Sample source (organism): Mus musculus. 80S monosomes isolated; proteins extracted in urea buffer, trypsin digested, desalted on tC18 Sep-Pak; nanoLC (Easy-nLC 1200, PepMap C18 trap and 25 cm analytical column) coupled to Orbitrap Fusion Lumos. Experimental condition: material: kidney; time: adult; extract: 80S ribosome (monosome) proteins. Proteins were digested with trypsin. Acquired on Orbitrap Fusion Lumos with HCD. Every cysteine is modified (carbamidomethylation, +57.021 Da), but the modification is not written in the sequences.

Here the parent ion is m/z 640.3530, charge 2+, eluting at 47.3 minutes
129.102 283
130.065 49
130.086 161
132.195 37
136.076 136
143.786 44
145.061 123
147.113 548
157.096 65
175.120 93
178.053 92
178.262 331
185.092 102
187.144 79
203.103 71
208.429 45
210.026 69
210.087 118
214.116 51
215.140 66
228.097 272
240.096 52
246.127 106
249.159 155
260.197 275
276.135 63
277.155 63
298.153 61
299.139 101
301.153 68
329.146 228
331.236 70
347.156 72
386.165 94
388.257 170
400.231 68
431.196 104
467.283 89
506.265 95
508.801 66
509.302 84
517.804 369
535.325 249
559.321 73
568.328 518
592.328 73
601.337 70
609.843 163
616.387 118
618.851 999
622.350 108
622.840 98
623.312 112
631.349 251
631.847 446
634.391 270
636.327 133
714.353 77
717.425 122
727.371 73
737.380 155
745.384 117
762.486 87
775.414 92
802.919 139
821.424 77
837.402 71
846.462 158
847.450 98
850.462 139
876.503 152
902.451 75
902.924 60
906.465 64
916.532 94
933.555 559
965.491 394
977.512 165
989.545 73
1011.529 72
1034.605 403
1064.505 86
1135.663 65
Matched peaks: 129.102 y1-18 | 130.086 y1-17 | 145.061 b1 | 147.113 y1 | 185.092 internal TT-18 | 203.103 internal TT | 228.097 b2-18 | 260.197 y2 | 276.135 internal FGA | 329.146 b3-18 | 331.236 y3 | 347.156 b3 | 386.165 b4-18 | 388.257 y4 | 467.283 y9^2+ | 508.801 y10-18^2+ | 509.302 y10-18^2+ iso1 | 517.804 y10^2+ | 535.325 y5 | 559.321 y11-18^2+ | 568.328 y11^2+ | 631.349 precursor-18^2+ | 631.847 precursor-17^2+ | 634.391 y6 | 727.371 b7-18 | 745.384 b7 | 762.486 y7 | 916.532 y9-17 | 933.555 y9 | 1034.605 y10 | 1135.663 y11
Proposed peptides: {"(carb)-TTTGNKVFGALK": "very likely, 90%"}
Formula: C56H94N16O18
Monoisotopic mass: 1278.6932 Da
Precursor error: -1.4 ppm
Intensity explained: 50%
Cleavages seen: 10 of 11
Source protein: Large ribosomal subunit protein uL18 (Rpl5, P47962)
Position in protein: 153-164
Observed mass: 1278.691 Da
Order taken from the database: G4-N5